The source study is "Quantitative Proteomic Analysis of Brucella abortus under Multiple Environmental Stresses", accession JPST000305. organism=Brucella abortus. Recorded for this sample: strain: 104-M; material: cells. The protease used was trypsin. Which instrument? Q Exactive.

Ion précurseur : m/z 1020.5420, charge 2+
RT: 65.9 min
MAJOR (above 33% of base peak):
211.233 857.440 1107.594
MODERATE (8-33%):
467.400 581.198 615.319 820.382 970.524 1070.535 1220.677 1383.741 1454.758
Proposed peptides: {"LAAC[+57.0215]GLAYIHIIEGATGGPR": 0.90}
Mods: carbamidomethylation on C4 | Molecular formula: C90H146N26O26S | Precursor error: +3.5 ppm | Intensity explained: 75% | Backbone bonds with an ion: 7 of 19 | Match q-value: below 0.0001 | Order taken from the database: L1-L6, I12-E13, G14-R20
Peak labels: 615.32 [y7], 820.38 [b8], 857.44 [y9], 970.52 [y10], 1070.54 [b10], 1107.59 [y11], 1220.68 [y12], 1383.74 [y13], 1454.76 [y14]